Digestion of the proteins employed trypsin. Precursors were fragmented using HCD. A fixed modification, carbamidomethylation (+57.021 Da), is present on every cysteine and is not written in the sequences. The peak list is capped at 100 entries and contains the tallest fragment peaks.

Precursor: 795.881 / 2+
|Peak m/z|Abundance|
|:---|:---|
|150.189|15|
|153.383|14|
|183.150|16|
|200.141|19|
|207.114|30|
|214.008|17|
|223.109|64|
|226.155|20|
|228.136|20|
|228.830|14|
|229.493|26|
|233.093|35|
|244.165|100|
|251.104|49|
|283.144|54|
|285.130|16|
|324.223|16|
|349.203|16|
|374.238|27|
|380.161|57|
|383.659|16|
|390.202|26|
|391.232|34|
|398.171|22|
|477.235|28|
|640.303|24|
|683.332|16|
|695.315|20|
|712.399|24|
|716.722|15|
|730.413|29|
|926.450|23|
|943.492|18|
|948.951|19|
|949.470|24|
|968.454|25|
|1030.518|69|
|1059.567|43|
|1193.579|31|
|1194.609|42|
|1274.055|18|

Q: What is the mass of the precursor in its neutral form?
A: 1589.747 Da, where the mass equals 2 times (m/z − 1.00728).

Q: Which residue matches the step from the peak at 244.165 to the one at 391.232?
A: The observed gap, 147.067, agrees with the residue mass of phenylalanine (F), 147.068.

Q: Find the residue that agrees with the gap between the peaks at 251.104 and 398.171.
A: The observed gap, 147.067, agrees with the residue mass of phenylalanine (F), 147.068.

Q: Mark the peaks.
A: y2 244.165 | y3 391.232 | y5 683.332 | y7 943.492 | y8 1030.518 | y9 1193.579 | b2 251.104 | b3 398.171 | y2-H2O 226.155 | y6-NH3 2+ 390.202 | y7-NH3 926.450 | b2-H2O 233.093 | b3-H2O 380.161 | a2 223.109 | int. SFIE 477.235

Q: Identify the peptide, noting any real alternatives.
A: YSFYSFIEYFPK [99%]

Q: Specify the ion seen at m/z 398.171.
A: Peak at m/z 398.171, assigned b3: the first 3 residues (YSF), charge 1+.